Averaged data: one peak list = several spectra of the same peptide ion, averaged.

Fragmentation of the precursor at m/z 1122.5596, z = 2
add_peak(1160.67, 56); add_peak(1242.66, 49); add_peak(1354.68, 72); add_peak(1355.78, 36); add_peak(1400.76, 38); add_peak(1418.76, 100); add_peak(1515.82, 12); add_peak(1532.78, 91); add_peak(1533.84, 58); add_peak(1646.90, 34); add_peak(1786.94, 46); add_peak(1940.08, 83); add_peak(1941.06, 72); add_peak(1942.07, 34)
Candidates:
  [iTRAQ8plex]-YMIDEEGVIQSTDVNAR: 60%
Marked peaks:
- 1354.68: b9
- 1355.78: b9 13C
- 1515.82: y14-NH3
- 1532.78: y14
- 1533.84: y14 13C

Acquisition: Species sampled: Arabidopsis thaliana. Fragmentation mode: CID. Expect fragment mass errors of up to 0.5 m/z.